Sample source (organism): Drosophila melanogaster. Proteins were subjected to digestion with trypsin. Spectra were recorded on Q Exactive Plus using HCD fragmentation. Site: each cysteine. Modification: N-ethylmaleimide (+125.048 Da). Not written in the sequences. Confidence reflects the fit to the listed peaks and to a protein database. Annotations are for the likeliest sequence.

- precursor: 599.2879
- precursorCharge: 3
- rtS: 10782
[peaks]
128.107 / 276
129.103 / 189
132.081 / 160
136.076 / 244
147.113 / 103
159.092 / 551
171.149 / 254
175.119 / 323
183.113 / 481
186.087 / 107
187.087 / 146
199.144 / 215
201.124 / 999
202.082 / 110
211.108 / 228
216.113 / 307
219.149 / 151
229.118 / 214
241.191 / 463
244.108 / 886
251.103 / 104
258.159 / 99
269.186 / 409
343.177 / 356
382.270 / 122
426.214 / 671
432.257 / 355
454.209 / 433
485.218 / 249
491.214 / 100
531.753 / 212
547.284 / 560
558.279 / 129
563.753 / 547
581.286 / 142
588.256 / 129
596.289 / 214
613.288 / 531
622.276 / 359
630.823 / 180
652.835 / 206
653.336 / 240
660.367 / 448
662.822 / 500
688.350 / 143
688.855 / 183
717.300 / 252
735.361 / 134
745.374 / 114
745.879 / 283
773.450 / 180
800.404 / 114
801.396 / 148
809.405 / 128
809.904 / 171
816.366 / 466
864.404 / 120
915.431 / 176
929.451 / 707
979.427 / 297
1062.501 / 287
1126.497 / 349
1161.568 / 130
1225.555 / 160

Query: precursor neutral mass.
That works out to 1794.842 Da: (m/z − 1.00728) × 3.

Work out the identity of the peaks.
a2 at 201.124 | immonium W at 159.092 | y8 2+ at 563.753 | y9 2+ at 613.288 | y10 2+ at 662.822 | b4-H2O at 454.209 | y4 at 622.276 | internal-VGW at 343.177 | y8 at 1126.497 | y1 at 175.119 | y7 at 979.427 | y8-CH4SO at 1062.501 | y3 at 485.218 | immonium Y at 136.076 | b2-H2O at 211.108 | b2 at 229.118 | y8-CH4SO 2+ at 531.753 | y10-CH4SO 2+ at 630.823 | y7-CH4SO at 915.431 | y9-CH4SO 2+ at 581.286 | y5 at 735.361 | y9-CH4SO at 1161.568 | y4-CH4SO at 558.279 | y6 at 864.404 | y6-CH4SO at 800.404 | internal-VFDE at 491.214 | y2-CH4SO at 258.159

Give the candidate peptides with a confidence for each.
EVGWVVFDEIHYM[Oxidation]R
Estimated confidence: almost certain
Other possibilities: none